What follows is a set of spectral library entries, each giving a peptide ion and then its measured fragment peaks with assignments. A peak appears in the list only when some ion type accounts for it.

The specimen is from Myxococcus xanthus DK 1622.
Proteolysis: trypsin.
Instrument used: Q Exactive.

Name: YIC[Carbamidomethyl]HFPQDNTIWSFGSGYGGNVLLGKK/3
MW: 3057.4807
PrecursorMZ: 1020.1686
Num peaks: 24
249.1599 21 a2
332.2290 26 y3
558.3966 13 y5
574.2451 14 b4
629.7718 44 b10-H2O++
638.7721 36 b10++
693.3177 27 a5
721.3130 69 b5
835.4351 31 y16++
885.5544 52 y9
991.0013 58 y19-NH3++
1048.6145 24 y10
1061.4397 13 b8
1105.6450 48 y11
1169.5952 12 y22++
1170.0930 24 y22++ iso1
1192.6559 31 y12
1249.6947 100 y13
1276.5494 26 b10
1372.6174 25 b11-NH3
1389.6290 51 b11
1396.7576 55 y14
1483.7957 61 y15
1669.8909 61 y16
How sure: confident

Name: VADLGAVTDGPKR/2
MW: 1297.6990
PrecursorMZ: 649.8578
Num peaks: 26
143.1181 21 a2
171.1129 31 b2
175.1190 35 y1
189.0874 23 internal TD-CO
201.1227 13 internal VT
217.0821 15 internal TD
229.1183 4 internal DL
242.1488 5 internal LGA
286.1395 100 b3
341.2192 5 internal LGAV
357.1770 15 internal ADLG
450.7494 19 y9++
456.2438 7 b5
457.2889 55 y4
499.2897 4 a6
507.2902 15 y10++
527.2808 6 b6
564.8047 19 y11++
572.3123 14 y5
600.3168 16 y12++
673.3658 38 y6
772.4312 36 y7
843.4644 27 y8
900.4888 95 y9
1013.5685 17 y10
1128.6077 25 y11
How sure: confident

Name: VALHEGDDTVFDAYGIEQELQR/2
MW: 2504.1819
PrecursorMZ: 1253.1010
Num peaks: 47
175.1189 29 y1
223.1541 13 internal LH-CO
251.1510 20 internal LH
267.1094 22 internal HE
303.1774 16 y2
380.1898 10 internal LHE
393.2606 46 a4
416.2611 24 y3
421.2560 73 b4
439.1543 12 internal HEGD
451.2269 8 internal ALHE
522.3008 17 a5
545.3068 16 y4
550.2991 74 b5
607.3174 14 b6
673.3633 29 y5
722.3477 36 b7
802.4067 39 y6
837.3699 41 b8
915.4796 9 y7
920.4028 13 b9-H2O
938.4208 26 b9
972.5076 56 y8
1009.4956 5 a10
1019.4807 26 b10-H2O
1037.4867 27 b10
1102.9877 8 y19-NH3++
1111.5031 69 y19++
1135.5703 35 y9
1168.0486 25 y20++
1184.5593 19 b11
1203.5658 5 y21++
1206.6123 100 y10
1244.0967 33 precursor-H2O++
1299.5886 44 b12
1321.6378 44 y11
1370.6156 19 b13
1468.7054 79 y12
1533.6888 19 b14
1567.7758 30 y13
1590.6912 9 b15
1668.8271 44 y14
1783.8529 30 y15
1898.8578 12 y16
1955.9053 79 y17
2067.9199 14 y18-NH3
2084.9502 53 y18
How sure: confident

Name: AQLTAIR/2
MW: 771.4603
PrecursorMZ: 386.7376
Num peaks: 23
74.0609 16 T immonium
84.0452 19 Q-NH3 immonium
86.0972 88 L/I immonium
101.0714 7 Q immonium
155.0814 7 internal TA-H2O
157.1338 12 internal AI-CO
158.0923 8 y1-NH3
172.1078 12 a2
173.0924 4 internal TA
175.1191 59 y1
183.0765 56 b2-NH3
185.1288 6 internal AI
200.1031 86 b2
268.1655 8 internal LTA-H2O
271.1757 8 y2-NH3
286.1764 6 internal LTA
288.2036 10 y2
342.2135 27 y3-NH3
359.2386 14 y3
460.2885 53 y4
555.3663 5 y5-H2O
573.3725 100 y5
684.4023 18 y6-NH3
How sure: confident